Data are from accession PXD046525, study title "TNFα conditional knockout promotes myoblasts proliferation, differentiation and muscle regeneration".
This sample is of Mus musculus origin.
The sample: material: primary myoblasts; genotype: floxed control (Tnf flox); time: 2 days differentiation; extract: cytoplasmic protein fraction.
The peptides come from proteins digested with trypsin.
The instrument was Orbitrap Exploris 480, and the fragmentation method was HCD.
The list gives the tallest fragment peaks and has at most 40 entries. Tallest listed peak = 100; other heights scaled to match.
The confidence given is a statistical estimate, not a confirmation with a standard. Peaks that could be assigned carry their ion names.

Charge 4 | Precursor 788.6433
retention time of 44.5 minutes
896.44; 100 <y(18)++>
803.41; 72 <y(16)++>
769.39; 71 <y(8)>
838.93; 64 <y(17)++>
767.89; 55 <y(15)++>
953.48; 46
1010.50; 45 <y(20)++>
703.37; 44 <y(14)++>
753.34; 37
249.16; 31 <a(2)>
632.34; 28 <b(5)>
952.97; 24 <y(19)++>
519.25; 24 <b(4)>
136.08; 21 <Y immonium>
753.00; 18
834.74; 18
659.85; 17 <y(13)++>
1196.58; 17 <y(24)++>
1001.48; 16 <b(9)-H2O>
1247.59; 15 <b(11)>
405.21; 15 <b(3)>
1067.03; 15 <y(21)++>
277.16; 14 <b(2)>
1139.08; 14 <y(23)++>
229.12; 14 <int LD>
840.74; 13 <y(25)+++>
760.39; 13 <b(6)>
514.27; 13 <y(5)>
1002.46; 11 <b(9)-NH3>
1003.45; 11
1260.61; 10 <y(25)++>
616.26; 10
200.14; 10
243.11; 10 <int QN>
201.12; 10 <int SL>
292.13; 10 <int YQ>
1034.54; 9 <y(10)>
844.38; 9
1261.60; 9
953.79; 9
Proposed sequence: IYQNIQDGSLDLDAAESGVQHKPSAPQGGR
Chance of being right: 0.99
Also possible: none
Modified residues: none
Molecular formula: C133H211N41O48
Precursor mass error: +3.5 ppm
Explained intensity: 82%
Backbone bonds with an ion: 18 of 29
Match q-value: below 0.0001
Species: Mus musculus
Order not fixed by the main ion series: I1-Y2, G8-S9, G18-Q20, H21-K22, P23-A25, P26-R30